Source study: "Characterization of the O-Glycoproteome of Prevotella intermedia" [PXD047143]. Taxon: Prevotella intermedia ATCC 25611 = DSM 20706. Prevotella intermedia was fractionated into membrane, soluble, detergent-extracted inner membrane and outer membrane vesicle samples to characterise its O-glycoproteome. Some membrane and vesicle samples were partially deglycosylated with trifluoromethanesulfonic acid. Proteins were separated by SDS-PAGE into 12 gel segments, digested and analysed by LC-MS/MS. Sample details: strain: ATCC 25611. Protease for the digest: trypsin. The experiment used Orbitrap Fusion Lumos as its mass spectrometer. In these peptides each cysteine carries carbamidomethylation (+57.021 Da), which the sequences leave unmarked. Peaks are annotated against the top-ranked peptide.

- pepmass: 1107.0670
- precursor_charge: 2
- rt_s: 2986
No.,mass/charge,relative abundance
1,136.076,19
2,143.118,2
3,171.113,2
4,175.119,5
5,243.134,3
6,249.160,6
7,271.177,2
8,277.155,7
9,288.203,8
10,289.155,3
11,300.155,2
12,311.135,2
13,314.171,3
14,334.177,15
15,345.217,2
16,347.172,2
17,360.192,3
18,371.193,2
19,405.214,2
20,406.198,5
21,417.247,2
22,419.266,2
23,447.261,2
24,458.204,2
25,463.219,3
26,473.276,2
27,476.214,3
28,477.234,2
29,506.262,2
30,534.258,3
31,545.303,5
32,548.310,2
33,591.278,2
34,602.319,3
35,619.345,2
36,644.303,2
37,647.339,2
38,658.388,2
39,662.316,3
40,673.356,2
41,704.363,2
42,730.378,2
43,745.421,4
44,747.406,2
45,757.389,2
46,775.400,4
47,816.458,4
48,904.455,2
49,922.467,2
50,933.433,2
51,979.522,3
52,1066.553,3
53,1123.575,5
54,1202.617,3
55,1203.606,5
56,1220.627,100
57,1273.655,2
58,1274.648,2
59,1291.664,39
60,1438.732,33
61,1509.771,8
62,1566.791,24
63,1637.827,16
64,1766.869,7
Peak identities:
imm(Y): 136.076
a2: 143.118
b2: 171.113
y1: 175.119
int(LE): 243.134
int(IY-CO): 249.160
y2-NH3: 271.177
int(IY): 277.155
y2: 288.203
int(LEA): 314.171
b3: 334.177
int(AGAF): 347.172
int(LQE): 371.193
int(YLE): 406.198
y3: 417.247
a4: 419.266
b4: 447.261
int(PGSYA): 476.214
int(YLEA): 477.234
y4: 545.303
a6: 619.345
b6: 647.339
y5: 658.388
b7: 704.363
y6: 745.421
a8: 747.406
b8-H2O: 757.389
b8: 775.400
y7: 816.458
b9-H2O: 904.455
b9: 922.467
y8: 979.522
y9: 1066.553
y10: 1123.575
y11-H2O: 1202.617
y11-NH3: 1203.606
y11: 1220.627
y12-H2O: 1273.655
y12-NH3: 1274.648
y12: 1291.664
y13: 1438.732
y14: 1509.771
y15: 1566.791
y16: 1637.827
y17: 1766.869
Suggested sequence: GIYLEAGAFAPGSYASLQEIR [confident]
Modifications: none; Cleavages seen: 19 of 20; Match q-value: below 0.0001; Protein match: Signal peptide peptidase SppA (sppA, A0A2A6EEE4); Location: 97-117; Species: Prevotella intermedia; Measured neutral mass: 2212.119 Da; Residues whose order the peaks leave open: G1-I2